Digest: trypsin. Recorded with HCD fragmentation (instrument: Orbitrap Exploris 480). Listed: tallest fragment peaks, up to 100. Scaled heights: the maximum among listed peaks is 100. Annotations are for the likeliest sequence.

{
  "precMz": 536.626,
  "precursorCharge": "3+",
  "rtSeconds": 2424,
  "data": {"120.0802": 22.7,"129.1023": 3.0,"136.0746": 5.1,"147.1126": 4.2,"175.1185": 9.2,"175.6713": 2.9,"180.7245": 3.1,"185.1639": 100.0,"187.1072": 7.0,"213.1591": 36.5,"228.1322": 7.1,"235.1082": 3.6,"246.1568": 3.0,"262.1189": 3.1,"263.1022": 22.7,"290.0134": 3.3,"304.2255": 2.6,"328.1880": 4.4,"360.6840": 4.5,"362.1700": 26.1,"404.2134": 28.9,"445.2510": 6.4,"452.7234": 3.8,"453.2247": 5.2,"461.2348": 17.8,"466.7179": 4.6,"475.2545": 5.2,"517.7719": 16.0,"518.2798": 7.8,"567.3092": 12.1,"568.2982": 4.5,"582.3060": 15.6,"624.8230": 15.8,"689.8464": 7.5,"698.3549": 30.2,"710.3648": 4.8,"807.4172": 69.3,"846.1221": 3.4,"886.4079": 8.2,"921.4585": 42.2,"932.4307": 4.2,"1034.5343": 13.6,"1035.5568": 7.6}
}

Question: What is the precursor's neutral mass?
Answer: 1606.856 Da, calculated as (m/z − 1.00728) × 3.

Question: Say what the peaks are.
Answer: 175.1185 is y1+ +R, 246.1568 is y2+ +A, 445.2510 is y4+ +QA, 582.3060 is y5+ +H, 710.3648 is y6+ +Q, 807.4172 is y7+ +P, 404.2134 is y7++, 921.4585 is y8+ +N, 461.2348 is y8++, 1034.5343 is y9+ +I, 517.7719 is y9++, 567.3092 is y10++ +V, 624.8230 is y11++ +D, 698.3549 is y12++ +F, 213.1591 is b2+ +LV, 475.2545 is b4+ +FD, 452.7234 is y8-NH3++, 689.8464 is y12-NH3++, 185.1639 is a2+, 228.1322 is IN internal, 235.1082 is FD-CO internal, 263.1022 is FD internal, 362.1700 is VFD internal, 120.0802 is Imm-F

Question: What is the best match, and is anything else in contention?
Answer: LVFDVINPQHQAAR
Conf.: high, 99%

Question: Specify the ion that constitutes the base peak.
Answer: It is a2+ at m/z 185.1639: the first 2 residues (LV), charge 1+, minus CO.

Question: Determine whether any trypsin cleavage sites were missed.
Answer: None were missed.